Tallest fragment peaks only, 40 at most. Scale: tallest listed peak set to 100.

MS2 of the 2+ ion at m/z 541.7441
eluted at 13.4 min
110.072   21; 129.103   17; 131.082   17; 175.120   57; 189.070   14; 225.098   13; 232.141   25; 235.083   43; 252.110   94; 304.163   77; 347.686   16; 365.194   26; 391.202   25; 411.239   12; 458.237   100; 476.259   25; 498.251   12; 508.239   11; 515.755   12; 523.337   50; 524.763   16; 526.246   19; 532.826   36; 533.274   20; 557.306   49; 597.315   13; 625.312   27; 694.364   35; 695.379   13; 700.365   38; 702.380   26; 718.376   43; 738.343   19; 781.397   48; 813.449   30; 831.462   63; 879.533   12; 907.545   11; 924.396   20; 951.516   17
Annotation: y1+ +R 175.12; y2+ +G 232.14; y6+ 738.34; y8+ +GE 924.40; a2+ 131.08
Possible peptides:
* SAGETEEFGR, probability 90%
PTMs: none | Chemical formula: C44H67N13O19 | Theoretical neutral mass: 1081.4676 Da | Mass error: +5.6 ppm | Explained intensity: 11% | From protein: tRNA threonylcarbamoyladenosine biosynthesis protein TsaE (SAMN02745219_02651, A0A1M6JM43) | Precursor neutral mass: 1081.474 Da | Residues whose order the peaks leave open: S1-A2, G3-E4, T5-F8
Probable co-eluting peptide: MGISHVPEGR (2+, m/z 541.78): b2+ 189.07; y4+ 458.24; b5+ 526.25; y5+ 557.31; b6+ 625.31; y6+ 694.36; y7+ 781.40

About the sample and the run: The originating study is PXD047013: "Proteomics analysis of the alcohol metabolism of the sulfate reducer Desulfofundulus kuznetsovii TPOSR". The sample was prepared from Desulfofundulus sp. TPOSR. Sample conditions: strain: TPOSR (DSM 110707); genome: GCF_011393055.1; material: cells; treatment: lactate (20 mM) as electron donor; time: mid-exponential phase. Peptides were generated by digestion with trypsin. Setup: Orbitrap Exploris 480, HCD.